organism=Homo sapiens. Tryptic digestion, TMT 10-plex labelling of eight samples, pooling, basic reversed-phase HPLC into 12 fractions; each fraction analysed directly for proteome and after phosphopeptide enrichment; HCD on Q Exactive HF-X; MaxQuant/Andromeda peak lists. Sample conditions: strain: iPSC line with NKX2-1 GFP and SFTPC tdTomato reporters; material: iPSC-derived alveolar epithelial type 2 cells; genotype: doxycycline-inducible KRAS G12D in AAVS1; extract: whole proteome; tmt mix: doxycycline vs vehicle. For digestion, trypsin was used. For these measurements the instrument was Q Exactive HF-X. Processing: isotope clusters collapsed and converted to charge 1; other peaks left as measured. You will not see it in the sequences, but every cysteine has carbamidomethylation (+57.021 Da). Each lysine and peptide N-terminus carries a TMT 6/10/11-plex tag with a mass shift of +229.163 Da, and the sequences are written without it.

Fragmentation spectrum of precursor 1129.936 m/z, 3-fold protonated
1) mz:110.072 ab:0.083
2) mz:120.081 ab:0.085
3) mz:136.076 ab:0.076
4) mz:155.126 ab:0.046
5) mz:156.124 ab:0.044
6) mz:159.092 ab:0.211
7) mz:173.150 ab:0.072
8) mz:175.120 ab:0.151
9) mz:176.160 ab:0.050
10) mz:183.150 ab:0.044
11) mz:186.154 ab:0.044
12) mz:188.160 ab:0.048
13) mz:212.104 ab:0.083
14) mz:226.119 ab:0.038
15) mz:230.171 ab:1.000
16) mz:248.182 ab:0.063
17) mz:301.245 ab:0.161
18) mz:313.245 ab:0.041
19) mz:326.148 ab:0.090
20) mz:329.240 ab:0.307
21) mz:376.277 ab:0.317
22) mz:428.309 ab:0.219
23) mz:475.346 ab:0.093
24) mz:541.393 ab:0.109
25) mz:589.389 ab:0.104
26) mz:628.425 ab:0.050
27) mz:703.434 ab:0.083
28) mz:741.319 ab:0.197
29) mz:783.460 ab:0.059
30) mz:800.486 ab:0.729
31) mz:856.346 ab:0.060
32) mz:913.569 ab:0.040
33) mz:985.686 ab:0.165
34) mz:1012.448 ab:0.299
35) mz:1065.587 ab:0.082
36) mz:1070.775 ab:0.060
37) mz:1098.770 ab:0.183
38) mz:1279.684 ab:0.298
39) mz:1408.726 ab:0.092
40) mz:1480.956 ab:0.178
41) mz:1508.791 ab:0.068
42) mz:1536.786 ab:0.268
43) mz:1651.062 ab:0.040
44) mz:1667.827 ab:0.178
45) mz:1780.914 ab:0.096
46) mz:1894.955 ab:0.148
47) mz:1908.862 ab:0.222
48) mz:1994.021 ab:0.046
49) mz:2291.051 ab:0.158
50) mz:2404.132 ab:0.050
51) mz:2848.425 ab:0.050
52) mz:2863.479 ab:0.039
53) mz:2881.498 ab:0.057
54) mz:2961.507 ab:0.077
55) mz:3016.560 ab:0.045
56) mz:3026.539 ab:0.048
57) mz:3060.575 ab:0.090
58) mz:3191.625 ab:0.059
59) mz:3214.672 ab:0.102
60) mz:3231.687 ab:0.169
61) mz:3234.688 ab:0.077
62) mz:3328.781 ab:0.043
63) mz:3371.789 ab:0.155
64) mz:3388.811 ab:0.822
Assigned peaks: y1 175.120; y6 741.319; y7 856.346; y8 1012.448; b1 329.240; b2 428.309; b3 541.393; b4 628.425; b5 985.686; b6 1098.770; b10 1480.956; b12 1651.062; a1 301.245; a6 1070.775; Imm-F 120.081; Imm-Y 136.076; cleaved tag 230.171
Ranking:
- VVLSKLPIGDVATQYFADRDMFCAGR, fairly high
Formula: C146[13C]8H245N37[15N]2O42S2
Matched intensity: 36%
Backbone bonds with an ion: 12 of 25
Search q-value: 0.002
From protein: T-complex protein 1 subunit eta (CCT7, Q99832)
Position in protein: 288-313
Observed mass: 3386.786 Da